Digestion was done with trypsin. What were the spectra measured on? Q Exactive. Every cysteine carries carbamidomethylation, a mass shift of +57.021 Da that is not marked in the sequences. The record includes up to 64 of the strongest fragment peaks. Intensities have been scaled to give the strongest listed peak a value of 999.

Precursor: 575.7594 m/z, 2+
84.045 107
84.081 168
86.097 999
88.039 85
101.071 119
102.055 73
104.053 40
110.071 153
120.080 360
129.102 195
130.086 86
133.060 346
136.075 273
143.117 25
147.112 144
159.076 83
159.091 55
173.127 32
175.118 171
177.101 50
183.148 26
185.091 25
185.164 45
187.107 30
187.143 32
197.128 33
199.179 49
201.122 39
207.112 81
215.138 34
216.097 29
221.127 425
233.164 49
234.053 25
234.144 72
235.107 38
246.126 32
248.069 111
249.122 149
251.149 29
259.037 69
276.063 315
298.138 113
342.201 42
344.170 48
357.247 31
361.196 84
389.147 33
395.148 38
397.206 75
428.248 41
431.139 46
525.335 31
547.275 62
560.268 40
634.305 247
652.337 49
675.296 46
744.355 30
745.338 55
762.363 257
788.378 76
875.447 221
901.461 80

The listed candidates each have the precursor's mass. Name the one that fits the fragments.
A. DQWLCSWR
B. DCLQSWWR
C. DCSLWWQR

B = DCLQSWWR. Counting the matched b and y ions gives 2 for A, 8 for B and 3 for C.

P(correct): 99%
Assigned peaks:
84.045 → imm. Q-17
86.097 → imm. L/I
88.039 → a1
101.071 → imm. Q
159.091 → imm. W
175.118 → y1
248.069 → a2
276.063 → b2
344.170 → y2-17
361.196 → y2
389.147 → b3
547.275 → y3
634.305 → y4
744.355 → y5-18
745.338 → y5-17
762.363 → y5
875.447 → y6